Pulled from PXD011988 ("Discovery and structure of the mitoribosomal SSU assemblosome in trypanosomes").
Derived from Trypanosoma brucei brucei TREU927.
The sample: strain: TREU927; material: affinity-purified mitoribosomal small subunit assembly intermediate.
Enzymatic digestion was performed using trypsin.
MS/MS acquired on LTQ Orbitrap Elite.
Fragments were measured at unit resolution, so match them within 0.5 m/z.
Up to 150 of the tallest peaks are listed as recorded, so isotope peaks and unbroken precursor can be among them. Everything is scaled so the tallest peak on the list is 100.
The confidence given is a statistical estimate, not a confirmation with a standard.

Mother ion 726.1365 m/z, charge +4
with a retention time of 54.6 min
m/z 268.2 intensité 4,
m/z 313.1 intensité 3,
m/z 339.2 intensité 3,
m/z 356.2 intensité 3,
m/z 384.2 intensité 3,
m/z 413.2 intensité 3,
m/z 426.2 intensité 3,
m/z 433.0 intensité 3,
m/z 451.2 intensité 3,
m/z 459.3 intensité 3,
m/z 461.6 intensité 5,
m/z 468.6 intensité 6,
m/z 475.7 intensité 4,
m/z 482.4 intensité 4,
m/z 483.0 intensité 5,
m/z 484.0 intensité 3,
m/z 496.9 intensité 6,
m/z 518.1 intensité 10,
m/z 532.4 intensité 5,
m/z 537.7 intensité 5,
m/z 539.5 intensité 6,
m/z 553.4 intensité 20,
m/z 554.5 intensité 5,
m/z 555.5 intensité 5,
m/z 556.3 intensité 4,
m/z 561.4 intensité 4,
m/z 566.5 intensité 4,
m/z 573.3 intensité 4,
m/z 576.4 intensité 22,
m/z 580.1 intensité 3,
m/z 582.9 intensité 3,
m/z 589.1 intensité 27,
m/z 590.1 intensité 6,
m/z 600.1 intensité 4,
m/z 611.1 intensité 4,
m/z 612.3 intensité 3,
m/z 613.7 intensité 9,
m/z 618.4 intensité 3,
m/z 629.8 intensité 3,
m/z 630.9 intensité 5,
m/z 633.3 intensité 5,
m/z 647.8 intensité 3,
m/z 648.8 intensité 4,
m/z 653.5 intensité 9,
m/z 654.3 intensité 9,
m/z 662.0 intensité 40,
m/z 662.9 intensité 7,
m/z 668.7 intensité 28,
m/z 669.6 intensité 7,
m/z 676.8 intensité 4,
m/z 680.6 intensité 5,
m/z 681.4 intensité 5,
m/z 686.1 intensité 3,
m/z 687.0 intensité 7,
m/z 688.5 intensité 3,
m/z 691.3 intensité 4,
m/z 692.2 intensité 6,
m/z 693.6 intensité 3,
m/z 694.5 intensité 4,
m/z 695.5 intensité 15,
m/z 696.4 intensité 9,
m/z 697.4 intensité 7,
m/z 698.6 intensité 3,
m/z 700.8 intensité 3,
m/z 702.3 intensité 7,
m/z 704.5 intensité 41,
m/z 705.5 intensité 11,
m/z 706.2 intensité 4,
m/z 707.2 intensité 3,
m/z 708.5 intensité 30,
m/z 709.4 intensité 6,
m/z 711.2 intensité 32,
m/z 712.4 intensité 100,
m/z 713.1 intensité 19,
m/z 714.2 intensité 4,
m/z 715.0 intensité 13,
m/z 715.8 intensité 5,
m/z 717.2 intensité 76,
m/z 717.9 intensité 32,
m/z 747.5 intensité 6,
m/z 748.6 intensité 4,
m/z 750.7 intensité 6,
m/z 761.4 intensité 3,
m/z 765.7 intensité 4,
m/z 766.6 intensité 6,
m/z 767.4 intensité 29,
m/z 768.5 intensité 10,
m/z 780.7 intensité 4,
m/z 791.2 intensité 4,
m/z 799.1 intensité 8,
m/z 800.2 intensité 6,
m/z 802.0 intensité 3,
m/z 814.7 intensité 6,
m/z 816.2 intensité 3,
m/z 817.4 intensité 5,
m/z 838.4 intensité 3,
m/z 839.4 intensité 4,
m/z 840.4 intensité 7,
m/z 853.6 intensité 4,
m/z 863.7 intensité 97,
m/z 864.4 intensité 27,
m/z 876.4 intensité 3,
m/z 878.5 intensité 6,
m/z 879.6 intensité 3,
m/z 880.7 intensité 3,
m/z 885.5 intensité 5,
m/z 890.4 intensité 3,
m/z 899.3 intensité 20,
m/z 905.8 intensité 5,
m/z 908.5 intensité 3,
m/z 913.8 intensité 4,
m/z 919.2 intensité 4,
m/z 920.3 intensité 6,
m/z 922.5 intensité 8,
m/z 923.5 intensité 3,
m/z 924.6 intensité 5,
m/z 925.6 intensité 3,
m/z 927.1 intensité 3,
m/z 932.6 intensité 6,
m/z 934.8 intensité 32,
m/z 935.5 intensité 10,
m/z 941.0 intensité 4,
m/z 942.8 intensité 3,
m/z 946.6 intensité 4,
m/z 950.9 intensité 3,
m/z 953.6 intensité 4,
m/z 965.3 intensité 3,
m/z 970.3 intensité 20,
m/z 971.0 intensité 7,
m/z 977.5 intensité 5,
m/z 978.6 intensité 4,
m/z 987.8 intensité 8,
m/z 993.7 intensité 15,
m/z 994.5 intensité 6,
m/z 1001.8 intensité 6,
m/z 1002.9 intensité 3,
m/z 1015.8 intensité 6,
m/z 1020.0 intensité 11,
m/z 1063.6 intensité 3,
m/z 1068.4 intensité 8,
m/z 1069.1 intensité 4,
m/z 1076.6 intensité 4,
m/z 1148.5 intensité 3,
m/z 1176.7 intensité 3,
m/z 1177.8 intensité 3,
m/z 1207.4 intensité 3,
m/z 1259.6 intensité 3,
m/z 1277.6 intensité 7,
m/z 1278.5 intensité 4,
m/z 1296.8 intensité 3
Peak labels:
712.4  y21+++
863.7  y16++
934.8  y18++
767.4  b7
864.4  b8
589.1  b12++
576.4  y16+++
553.4  b11++
970.3  y19++ or b19-NH3++
899.3  y17++
1020.0  y20++
935.5  a9
518.1  b10++
768.5  b7 isotope
654.3  b6
1068.4  y21++
Proposed sequence: ASREPLLPVAAAPVFSVLHPSDDTNAAR
Assignment confidence: very high
Molecular formula: C128H205N37O40 | Calculated monoisotopic mass: 2900.5145 Da | Cleavages seen: 6 of 27 | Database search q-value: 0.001 | Protein match: Uncharacterized protein (30M24.350, Q586Q0) | Location: 365-392 | Precursor neutral mass: 2900.517 Da | Residues whose order the peaks leave open: A1-L6, V9-A10, P13-R28